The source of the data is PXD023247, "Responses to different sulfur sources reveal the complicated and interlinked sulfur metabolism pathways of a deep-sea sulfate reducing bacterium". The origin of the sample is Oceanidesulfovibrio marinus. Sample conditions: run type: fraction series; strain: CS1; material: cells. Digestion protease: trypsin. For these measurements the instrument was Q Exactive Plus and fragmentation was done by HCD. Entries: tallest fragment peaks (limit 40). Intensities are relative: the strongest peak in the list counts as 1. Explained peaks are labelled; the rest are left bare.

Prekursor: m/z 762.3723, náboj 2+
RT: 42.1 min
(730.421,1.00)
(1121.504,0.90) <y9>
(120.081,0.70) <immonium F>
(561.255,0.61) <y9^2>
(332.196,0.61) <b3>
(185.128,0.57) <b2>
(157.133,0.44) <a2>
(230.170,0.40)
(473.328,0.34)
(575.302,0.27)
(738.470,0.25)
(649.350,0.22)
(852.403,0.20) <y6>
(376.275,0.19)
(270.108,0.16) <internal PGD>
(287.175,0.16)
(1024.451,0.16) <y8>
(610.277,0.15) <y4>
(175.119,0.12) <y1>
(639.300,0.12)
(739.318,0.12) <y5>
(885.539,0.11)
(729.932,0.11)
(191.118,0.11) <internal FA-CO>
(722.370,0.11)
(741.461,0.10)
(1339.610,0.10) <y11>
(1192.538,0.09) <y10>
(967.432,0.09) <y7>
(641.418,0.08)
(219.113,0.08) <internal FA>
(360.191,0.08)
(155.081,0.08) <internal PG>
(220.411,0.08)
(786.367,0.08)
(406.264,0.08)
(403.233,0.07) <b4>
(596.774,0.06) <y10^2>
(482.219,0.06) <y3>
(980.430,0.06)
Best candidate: AIFAPGDLEQC(cam)FR
Confidence: almost certain
Molecular formula: C68H102N18O20S
Calculated mass: 1522.7238 Da
Precursor error: +4.1 ppm
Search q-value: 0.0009
Stretches of unproven order: A1-I2, C11-F12